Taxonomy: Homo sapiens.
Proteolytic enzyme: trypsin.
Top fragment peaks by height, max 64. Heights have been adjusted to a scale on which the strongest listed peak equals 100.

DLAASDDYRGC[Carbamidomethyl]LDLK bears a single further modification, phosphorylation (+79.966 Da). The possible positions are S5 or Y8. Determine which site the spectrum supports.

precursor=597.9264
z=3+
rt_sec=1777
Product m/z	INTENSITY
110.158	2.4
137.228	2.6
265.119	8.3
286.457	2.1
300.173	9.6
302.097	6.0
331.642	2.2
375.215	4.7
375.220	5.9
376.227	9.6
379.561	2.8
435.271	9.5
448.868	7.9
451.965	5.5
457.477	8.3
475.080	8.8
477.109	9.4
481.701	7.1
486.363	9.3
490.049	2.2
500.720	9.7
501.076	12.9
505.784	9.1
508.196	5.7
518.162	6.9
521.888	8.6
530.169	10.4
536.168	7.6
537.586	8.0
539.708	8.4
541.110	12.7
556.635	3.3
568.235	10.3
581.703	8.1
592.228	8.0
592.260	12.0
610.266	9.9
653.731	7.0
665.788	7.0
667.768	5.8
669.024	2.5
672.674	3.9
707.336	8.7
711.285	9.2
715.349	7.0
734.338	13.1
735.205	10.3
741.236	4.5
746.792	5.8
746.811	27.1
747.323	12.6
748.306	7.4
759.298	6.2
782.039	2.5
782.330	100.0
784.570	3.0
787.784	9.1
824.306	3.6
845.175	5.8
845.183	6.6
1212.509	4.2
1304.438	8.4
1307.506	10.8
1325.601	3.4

Modified at Y8: DLAASDDY[Phospho]RGC[Carbamidomethyl]LDLK. It is Y8, and not S5, that fits y9^2 at 610.266 and y10^2 at 667.768.

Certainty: 99%
Assignments: 375.220 -> y3 +DLK, 610.266 -> y9^2, 667.768 -> y10^2 +D, 711.285 -> y11^2 +S, 746.811 -> y12^2 +A, 782.330 -> y13^2 +A, 1304.438 -> b11, 592.260 -> parent-17^3